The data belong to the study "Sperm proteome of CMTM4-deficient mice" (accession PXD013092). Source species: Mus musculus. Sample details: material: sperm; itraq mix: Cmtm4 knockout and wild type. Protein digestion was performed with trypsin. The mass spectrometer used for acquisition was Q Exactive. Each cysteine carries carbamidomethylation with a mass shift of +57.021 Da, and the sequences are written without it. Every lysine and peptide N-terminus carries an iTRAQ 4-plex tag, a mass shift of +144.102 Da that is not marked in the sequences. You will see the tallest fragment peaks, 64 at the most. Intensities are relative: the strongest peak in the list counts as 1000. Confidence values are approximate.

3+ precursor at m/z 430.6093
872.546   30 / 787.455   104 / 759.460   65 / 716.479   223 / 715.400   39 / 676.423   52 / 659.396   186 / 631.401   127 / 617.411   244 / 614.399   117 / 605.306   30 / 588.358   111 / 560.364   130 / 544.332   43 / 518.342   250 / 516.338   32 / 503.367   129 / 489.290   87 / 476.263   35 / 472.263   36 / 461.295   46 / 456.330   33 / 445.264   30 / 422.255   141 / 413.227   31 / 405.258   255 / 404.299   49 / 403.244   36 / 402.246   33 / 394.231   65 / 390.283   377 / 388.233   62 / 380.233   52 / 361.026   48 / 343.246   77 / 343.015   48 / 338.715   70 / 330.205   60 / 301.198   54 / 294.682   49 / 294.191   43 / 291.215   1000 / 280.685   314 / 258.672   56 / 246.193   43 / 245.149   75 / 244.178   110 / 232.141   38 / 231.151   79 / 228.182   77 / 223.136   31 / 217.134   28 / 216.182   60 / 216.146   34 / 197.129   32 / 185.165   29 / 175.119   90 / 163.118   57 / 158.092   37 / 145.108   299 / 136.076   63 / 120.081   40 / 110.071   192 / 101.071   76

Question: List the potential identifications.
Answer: {"RSTVAQLVK": "high"}

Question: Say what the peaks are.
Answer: 101.071 -> Imm-Q, 145.108 -> cleaved tag, 245.149 -> b(3)++, 291.215 -> y(1), 294.682 -> b(4)++, 330.205 -> b(5)++, 390.283 -> y(2), 394.231 -> b(6)++, 461.295 -> a(3), 472.263 -> b(3)-NH3, 489.290 -> b(3), 503.367 -> y(3), 560.364 -> a(4), 588.358 -> b(4), 614.399 -> y(4)-NH3, 631.401 -> a(5), 659.396 -> b(5), 759.460 -> a(6), 787.455 -> b(6)

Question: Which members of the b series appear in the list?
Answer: b3, b4, b5 and b6.

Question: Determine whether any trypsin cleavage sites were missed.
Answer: The sequence shows 1: after R1.

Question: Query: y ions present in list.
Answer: y1, y2 and y3.

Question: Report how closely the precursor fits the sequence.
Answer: By calculation the m/z is 430.6096, which means an error of -0.8 ppm.